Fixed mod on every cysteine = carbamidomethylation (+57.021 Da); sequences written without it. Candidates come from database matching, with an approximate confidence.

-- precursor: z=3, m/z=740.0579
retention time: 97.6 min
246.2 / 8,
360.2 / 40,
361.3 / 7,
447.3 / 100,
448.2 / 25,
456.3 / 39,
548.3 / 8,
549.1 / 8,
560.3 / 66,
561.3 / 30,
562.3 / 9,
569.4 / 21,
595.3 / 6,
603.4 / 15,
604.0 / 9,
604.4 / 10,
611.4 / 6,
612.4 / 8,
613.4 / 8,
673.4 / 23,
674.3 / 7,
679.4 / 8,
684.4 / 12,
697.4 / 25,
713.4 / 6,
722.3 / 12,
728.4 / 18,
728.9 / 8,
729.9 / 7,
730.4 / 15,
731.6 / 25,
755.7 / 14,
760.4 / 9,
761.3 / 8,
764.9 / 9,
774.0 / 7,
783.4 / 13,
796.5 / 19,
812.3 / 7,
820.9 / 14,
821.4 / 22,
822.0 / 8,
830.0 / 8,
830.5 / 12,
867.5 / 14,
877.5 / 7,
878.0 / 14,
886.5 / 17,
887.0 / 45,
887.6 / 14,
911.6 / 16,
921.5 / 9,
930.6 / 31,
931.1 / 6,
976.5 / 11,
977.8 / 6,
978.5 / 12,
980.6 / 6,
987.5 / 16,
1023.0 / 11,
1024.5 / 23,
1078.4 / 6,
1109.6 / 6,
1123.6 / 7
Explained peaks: y2 at 246.2, y3 at 360.2, y3 13C at 361.3, y4 at 447.3, y4 13C at 448.2, b10++ at 548.3, y5 at 560.3, y5 13C at 561.3, y6 at 673.4, y6 13C at 674.3, b12++ at 679.4, y19+++ at 697.4, y7 at 760.4, b15-H2O++ at 820.9, b15++ at 830.0, b8 at 867.5, b16-H2O++ at 877.5, b16++ at 886.5, y9 at 976.5, b18++ at 987.5, b19++ at 1023.0, y10 at 1123.6
Sequence: ETGIKPQIEVFDTSILSNAR - almost certain
Modified residues: none
Theoretical neutral mass: 2217.1641 Da
Cleavages seen: 12 of 19
Precursor neutral mass: 2217.152 Da

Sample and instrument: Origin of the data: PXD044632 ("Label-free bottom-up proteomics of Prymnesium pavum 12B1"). Sample origin: Prymnesium parvum. Bottom-up label-free proteomics of the haptophyte alga Prymnesium parvum strain 12B1, aimed at finding tryptic peptides that confirm expression of the putative giant PKZILLA polyketide synthase proteins. One cell pellet was digested and injected three times as technical replicates. Experimental condition: strain: 12B1; material: lyophilized cell pellet; extract: tryptic peptides (urea/SDS lysate). Peptides were generated by digestion with trypsin. Fragment spectra were generated by CID and measured on Orbitrap Fusion. Expect fragment mass errors of up to 0.5 m/z.